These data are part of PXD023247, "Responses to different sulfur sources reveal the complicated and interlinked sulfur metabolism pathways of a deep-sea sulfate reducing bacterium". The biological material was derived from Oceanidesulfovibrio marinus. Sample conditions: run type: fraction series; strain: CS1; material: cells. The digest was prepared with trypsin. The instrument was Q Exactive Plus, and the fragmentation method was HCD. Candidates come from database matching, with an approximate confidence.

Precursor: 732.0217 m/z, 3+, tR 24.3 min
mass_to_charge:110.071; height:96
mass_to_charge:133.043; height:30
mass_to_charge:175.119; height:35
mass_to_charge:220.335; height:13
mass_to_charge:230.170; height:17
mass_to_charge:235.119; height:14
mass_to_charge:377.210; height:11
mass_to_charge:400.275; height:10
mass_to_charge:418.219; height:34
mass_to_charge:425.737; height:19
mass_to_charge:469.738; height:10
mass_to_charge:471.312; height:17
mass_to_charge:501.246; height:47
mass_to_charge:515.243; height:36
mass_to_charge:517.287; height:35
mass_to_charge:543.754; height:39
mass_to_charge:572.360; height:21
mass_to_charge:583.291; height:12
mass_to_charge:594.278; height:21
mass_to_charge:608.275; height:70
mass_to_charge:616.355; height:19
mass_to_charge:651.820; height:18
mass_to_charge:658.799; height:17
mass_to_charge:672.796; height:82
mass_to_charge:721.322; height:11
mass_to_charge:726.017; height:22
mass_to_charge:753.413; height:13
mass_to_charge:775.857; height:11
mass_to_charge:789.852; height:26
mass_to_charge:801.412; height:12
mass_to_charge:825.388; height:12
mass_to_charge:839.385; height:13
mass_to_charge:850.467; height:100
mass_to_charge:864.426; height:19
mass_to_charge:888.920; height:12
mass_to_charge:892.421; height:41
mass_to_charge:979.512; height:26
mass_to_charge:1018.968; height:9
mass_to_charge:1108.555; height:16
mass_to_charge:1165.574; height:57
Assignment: (tmt)-GLATC(cam)C(cam)HGEEPHVVGWR, 99%
Formula: C91[13C]4H145N28[15N]O27S2 | Mass error: +1.0 ppm | Share of listed intensity explained: 87% | Bonds covered: 13 of 16 | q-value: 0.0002 | Neutral mass: 2193.043 Da
Peak identities: {"y1": 175.12, "y3": 418.22, "y4": 517.29, "y5": 616.36, "y6": 753.41, "y6++": 377.21, "y7": 850.47, "y7++": 425.74, "y8": 979.51, "y9": 1108.56, "y10": 1165.57, "y10++": 583.29, "y11++": 651.82, "b2": 400.28, "b3": 471.31, "b4": 572.36, "b6": 892.42, "b7++": 515.24, "b8++": 543.75, "b9++": 608.28, "b10++": 672.80, "b11++": 721.32, "b12++": 789.85, "b13++": 839.39, "b14++": 888.92, "a6": 864.43, "p-H2O+++": 726.02, "int. PH": 235.12, "immonium H": 110.07, "immonium C(cam)": 133.04, "intact tag": 230.17}